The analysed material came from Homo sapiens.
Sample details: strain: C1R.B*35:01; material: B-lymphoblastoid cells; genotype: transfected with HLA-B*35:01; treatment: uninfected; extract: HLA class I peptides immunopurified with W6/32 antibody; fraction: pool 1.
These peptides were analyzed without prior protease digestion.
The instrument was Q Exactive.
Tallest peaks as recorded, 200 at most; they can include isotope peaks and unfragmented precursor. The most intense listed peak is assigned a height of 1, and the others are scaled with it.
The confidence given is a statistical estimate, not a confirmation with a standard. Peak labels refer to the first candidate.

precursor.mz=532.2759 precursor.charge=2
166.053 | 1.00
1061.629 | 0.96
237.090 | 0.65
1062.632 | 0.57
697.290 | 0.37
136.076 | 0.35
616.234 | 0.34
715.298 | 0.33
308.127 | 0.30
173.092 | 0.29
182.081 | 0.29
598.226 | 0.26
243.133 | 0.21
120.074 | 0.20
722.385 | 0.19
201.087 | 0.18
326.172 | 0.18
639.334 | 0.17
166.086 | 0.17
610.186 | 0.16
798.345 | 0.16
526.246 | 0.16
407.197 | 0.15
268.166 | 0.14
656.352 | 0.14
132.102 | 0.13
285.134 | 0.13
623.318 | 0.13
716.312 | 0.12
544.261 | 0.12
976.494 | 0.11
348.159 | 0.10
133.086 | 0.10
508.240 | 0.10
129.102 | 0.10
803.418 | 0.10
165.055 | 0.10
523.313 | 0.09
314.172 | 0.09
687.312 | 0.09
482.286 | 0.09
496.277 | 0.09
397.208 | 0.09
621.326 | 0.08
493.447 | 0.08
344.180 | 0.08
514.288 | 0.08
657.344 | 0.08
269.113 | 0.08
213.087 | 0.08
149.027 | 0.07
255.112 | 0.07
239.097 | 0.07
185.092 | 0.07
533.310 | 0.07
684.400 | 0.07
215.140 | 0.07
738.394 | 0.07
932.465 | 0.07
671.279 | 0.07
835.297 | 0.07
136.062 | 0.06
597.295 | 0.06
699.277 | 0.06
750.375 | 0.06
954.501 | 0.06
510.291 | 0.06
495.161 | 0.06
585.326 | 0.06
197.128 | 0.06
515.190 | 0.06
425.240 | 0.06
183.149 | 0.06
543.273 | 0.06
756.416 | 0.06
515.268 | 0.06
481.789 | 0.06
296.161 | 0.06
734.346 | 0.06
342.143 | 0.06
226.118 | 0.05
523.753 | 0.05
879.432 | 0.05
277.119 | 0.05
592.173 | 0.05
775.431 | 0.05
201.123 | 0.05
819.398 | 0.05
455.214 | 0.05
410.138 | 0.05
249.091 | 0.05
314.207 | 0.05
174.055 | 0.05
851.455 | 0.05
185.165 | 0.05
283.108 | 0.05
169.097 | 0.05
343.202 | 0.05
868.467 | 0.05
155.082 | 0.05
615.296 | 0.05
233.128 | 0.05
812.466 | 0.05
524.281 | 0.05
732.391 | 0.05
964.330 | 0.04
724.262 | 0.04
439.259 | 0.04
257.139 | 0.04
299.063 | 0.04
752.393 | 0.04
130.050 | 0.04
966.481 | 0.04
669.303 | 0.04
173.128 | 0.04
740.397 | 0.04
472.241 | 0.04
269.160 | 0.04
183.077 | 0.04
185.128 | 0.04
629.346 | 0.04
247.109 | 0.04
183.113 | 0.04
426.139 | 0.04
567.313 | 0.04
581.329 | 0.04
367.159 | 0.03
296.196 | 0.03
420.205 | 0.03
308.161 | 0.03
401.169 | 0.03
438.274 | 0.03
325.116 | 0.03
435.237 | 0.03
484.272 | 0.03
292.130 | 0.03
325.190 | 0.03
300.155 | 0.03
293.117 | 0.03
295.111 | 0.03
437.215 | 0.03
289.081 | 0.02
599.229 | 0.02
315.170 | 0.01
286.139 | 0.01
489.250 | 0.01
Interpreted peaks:
mz,ion
166.05,y1 +M(ox)
237.09,y2 +A
308.13,y3 +A
407.20,y4 +V
621.33,y6 +TI
750.38,y7 +E
201.09,b2 +EA
314.17,b3 +I
544.26,b5 +ET
657.34,b6 +I
756.42,b7 +V
183.08,b2-H2O
296.16,b3-H2O
526.25,b5-H2O
639.33,b6-H2O
173.09,a2
629.35,a6
523.75,parent-NH3++
296.20,internal TIV-H2O
314.21,internal TIV
326.17,internal IET-H2O
344.18,internal IET
Ranking: {"EAIETIVAAM(ox)": 0.99}
Modifications: oxidation on M10
Precursor mass error: +9.9 ppm
Intensity explained: 26%
Backbone bonds with an ion: 8 of 9
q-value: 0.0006
Protein: Guanine nucleotide-binding protein G(s) subunit alpha isoforms short (GNAS, P63092)
Location: 101-110
Protein's organism: Homo sapiens
Precursor neutral mass: 1062.537 Da